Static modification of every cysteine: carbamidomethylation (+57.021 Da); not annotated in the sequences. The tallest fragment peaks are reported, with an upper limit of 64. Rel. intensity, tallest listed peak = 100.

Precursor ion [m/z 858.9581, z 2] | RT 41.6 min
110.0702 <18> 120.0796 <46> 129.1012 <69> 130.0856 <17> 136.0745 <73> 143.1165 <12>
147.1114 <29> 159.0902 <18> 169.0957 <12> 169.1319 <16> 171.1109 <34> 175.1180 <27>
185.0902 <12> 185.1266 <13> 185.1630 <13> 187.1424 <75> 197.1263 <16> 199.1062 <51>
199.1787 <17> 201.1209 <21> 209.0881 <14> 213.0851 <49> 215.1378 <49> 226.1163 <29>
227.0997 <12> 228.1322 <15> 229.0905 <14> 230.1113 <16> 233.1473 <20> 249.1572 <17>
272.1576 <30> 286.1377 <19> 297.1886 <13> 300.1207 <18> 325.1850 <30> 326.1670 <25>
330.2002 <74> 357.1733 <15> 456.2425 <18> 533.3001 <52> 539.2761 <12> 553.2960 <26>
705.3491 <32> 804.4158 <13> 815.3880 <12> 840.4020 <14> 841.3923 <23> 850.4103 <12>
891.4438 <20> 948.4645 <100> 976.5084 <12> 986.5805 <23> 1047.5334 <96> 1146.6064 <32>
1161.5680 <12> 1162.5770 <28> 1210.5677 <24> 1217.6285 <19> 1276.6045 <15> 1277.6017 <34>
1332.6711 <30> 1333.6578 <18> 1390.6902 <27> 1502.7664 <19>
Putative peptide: TIGLDAVVGSVGN[Deamidated]GSTLR
Reliability: 0.98
Modifications: deamidation on N13
Molecular formula: C72H125N21O27
Theoretical neutral mass: 1715.9054 Da
Cleavages seen: 12 of 17
Order taken from the database: T1-I2, G12-N13, G14-L17
Peaks accounted for: 175.1180 (y(1)); 533.3001 (y(5)); 705.3491 (y(7)); 804.4158 (y(8)); 891.4438 (y(9)); 948.4645 (y(10)); 1047.5334 (y(11)); 1146.6064 (y(12)); 1217.6285 (y(13)); 1332.6711 (y(14)); 1502.7664 (y(16)); 215.1378 (b(2)); 272.1576 (b(3)); 197.1263 (b(2)-H2O); 553.2960 (b(6)-H2O); 187.1424 (a(2)); 286.1377 (int(GLD)); 357.1733 (int(GLDA))

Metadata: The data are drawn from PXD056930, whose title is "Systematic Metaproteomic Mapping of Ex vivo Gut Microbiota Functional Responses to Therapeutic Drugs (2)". Sample conditions: organism: human gut metagenome; material: feces (ex vivo cultured gut microbiota). For digestion, trypsin was used. The instrument was Orbitrap Exploris 480, and the fragmentation method was HCD.